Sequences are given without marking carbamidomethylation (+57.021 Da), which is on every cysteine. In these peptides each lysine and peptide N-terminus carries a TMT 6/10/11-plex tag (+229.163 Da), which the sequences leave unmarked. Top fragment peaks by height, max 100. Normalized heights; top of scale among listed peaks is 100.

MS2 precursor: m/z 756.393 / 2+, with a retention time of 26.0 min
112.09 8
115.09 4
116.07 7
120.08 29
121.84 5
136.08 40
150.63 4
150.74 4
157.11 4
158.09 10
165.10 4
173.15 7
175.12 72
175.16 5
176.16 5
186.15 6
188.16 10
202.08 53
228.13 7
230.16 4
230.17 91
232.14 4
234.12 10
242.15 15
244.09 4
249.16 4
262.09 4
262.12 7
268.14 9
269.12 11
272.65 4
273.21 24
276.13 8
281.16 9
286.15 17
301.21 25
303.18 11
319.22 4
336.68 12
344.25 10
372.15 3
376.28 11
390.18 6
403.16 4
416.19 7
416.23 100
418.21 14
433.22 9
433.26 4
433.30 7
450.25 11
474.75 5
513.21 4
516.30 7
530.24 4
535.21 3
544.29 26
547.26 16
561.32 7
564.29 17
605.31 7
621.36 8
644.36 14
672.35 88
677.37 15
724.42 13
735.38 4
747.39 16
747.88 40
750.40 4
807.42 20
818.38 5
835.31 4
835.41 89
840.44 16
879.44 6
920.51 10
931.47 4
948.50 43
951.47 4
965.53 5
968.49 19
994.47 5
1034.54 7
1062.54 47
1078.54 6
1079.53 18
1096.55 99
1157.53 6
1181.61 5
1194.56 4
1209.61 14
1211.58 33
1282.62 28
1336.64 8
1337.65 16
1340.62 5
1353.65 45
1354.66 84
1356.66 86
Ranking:
- ADQQYINFQR (confidence 0.99)
Molecular formula: C64[13C]4H103N18[15N]O20 | Monoisotopic mass: 1510.7731 Da | Intensity explained: 66% | Bonds covered: 9 of 9
Fragment annotation:
| m/z | ion |
|---|---|
| 112.09 | Imm-R-NH3 |
| 120.08 | Imm-F |
| 136.08 | Imm-Y |
| 157.11 | y1-H2O |
| 158.09 | y1-NH3 |
| 175.12 | y1 |
| 228.13 | IN internal |
| 230.17 | whole tag |
| 234.12 | NF-CO internal |
| 244.09 | DQ internal |
| 262.12 | NF internal |
| 273.21 | a1 |
| 276.13 | FQ internal |
| 286.15 | y2-NH3 |
| 301.21 | b1 |
| 303.18 | y2 |
| 372.15 | DQQ internal |
| 390.18 | NFQ internal |
| 416.23 | b2 |
| 433.22 | y3-NH3 |
| 450.25 | y3 |
| 516.30 | a3 |
| 535.21 | DQQY internal |
| 544.29 | b3 |
| 547.26 | y4-NH3 |
| 564.29 | y4 |
| 644.36 | a4 |
| 672.35 | b4 |
| 677.37 | y5 |
| 747.39 | precursor-H2O(2+) |
| 747.88 | precursor-NH3(2+) |
| 807.42 | a5 |
| 818.38 | b5-NH3 |
| 835.41 | b5 |
| 840.44 | y6 |
| 920.51 | a6 |
| 931.47 | b6-NH3 |
| 948.50 | b6 |
| 951.47 | y7-NH3 |
| 968.49 | y7 |
| 1034.54 | a7 |
| 1062.54 | b7 |
| 1079.53 | y8-NH3 |
| 1096.55 | y8 |
| 1181.61 | a8 |
| 1194.56 | y9-NH3 |
| 1209.61 | b8 |
| 1211.58 | y9 |

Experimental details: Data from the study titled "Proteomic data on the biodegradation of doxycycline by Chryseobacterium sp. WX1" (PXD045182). The sample is from Chryseobacterium sp. P567. Conditions of this sample: strain: WX1; material: cells; time: 24 h; medium: doxycycline degradation medium. The protein sample was treated with trypsin for digestion. Note that the data were acquired on Orbitrap Exploris 480 with HCD fragmentation.